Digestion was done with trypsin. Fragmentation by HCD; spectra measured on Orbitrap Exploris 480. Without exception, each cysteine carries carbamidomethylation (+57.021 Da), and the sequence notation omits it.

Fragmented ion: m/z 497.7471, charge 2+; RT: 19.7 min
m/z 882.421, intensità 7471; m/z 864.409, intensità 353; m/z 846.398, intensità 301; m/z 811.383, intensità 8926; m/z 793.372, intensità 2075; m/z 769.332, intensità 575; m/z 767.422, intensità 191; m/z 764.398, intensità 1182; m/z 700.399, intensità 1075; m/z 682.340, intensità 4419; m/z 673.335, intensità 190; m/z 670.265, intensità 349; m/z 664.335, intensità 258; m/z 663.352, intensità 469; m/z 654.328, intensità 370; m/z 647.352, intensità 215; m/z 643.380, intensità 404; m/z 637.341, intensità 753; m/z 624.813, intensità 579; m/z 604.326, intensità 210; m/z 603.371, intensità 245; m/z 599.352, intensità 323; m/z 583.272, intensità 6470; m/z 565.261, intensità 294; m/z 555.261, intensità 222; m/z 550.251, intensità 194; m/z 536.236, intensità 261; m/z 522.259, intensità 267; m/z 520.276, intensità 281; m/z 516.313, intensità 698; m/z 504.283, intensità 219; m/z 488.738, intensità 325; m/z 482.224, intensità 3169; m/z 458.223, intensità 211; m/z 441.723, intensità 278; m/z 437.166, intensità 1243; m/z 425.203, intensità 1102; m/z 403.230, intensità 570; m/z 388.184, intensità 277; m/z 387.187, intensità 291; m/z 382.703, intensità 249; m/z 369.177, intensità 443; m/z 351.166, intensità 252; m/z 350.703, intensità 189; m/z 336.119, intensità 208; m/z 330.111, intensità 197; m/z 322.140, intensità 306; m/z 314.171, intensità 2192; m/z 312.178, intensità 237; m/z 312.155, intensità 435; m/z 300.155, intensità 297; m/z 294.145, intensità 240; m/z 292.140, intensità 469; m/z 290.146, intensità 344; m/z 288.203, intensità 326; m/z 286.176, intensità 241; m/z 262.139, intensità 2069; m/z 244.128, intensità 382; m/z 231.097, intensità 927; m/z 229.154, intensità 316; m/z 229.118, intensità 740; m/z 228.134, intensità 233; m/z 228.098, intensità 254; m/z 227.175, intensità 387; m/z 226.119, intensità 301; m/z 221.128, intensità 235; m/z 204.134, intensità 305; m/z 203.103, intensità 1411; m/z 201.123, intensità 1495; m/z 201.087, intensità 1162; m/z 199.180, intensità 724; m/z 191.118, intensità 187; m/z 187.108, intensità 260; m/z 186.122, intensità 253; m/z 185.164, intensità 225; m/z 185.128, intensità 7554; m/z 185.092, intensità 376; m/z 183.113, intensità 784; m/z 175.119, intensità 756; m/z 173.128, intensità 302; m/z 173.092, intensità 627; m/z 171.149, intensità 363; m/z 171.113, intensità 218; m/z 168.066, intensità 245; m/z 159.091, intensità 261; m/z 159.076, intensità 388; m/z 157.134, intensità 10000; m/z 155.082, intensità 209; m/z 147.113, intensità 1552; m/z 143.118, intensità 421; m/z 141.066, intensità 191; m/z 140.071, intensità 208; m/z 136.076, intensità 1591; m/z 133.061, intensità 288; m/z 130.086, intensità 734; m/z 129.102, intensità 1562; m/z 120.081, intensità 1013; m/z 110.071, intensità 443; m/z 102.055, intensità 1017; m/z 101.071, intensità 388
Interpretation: TETM(ox)ILRD (0.65)
Measured neutral mass: 993.480 Da
Fragment assignments: imm E (102.055); a2 (203.103); b2 (231.097); y2 (290.146); y6-CH4SO^2+ (350.703); y6^2+ (382.703); y3 (403.230); prec-H2O^2+ (488.738); y4 (516.313); y5-CH4SO (599.352); y5 (663.352); y6-CH4SO (700.399); y6 (764.398)